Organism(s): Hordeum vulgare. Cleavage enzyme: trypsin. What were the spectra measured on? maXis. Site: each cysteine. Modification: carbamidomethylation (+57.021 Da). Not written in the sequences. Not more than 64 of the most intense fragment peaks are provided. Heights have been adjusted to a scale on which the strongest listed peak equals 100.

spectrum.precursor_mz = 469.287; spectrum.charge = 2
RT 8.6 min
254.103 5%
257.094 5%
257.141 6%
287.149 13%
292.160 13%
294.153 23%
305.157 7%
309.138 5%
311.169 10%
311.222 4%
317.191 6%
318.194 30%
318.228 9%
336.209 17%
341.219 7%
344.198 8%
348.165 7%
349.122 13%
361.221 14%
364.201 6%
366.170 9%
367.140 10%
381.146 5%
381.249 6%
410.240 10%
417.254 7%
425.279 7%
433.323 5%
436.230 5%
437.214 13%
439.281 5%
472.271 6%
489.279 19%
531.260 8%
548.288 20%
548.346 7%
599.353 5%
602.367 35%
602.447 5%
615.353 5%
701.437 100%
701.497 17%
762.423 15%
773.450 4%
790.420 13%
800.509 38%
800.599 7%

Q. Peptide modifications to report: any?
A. No, none.

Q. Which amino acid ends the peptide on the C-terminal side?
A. Residue: arginine (R).

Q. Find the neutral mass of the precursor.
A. Computed: 936.559 Da. Method: (m/z − 1.00728) × 2.

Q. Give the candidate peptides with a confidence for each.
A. HVVLQSVR - secure

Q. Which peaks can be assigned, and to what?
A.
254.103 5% unknown
257.094 5% unknown
257.141 6% unknown
287.149 13% unknown
292.160 13% unknown
294.153 23% unknown
305.157 7% unknown
309.138 5% unknown
311.169 10% unknown
311.222 4% unknown
317.191 6% unknown
318.194 30% b3-H2O
318.228 9% unknown
336.209 17% b3
341.219 7% VLQ internal
344.198 8% y3-NH3
348.165 7% unknown
349.122 13% unknown
361.221 14% y3
364.201 6% unknown
366.170 9% unknown
367.140 10% unknown
381.146 5% unknown
381.249 6% unknown
410.240 10% unknown
417.254 7% unknown
425.279 7% unknown
433.323 5% unknown
436.230 5% unknown
437.214 13% unknown
439.281 5% unknown
472.271 6% unknown
489.279 19% y4
531.260 8% unknown
548.288 20% unknown
548.346 7% unknown
599.353 5% unknown
602.367 35% y5
602.447 5% unknown
615.353 5% unknown
701.437 100% y6
701.497 17% unknown
762.423 15% unknown
773.450 4% unknown
790.420 13% unknown
800.509 38% y7
800.599 7% unknown

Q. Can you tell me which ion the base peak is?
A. The peak at m/z 701.437 is assigned to y6, which represents the last 6 residues (VLQSVR), charge 1+.